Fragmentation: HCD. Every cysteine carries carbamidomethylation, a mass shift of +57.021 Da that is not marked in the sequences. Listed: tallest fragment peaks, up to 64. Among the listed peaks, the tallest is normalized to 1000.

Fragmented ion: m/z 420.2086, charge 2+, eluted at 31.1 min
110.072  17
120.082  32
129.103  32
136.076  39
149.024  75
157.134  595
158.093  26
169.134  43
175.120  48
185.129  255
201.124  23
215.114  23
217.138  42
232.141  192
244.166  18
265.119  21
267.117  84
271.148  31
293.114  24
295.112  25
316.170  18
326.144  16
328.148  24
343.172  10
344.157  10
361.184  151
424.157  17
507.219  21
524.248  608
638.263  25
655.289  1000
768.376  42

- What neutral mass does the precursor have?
  Result 838.403 Da; calc: (m/z − 1.00728) × 2.

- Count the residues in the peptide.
  It has 7 residues.

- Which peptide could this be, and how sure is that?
  ALMYEGR, probability 0.99

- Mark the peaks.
  136.076 (Y immonium); 157.134 (a2); 158.093 (y1-NH3); 175.120 (y1); 185.129 (b2); 215.114 (y2-NH3); 232.141 (y2); 265.119 (internal-YE-CO); 267.117 (internal-MY-CO); 293.114 (internal-YE); 295.112 (internal-MY); 316.170 (b3); 328.148 (y5^2); 343.172 (y3-H2O); 344.157 (y3-NH3); 361.184 (y3); 424.157 (internal-MYE); 507.219 (y4-NH3); 524.248 (y4); 638.263 (y5-NH3); 655.289 (y5); 768.376 (y6)

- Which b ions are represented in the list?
  b2 and b3.

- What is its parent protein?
  Bifunctional 3'-phosphoadenosine 5'-phosphosulfate synthase 1 (PAPSS1, O43252), residues 327 to 333.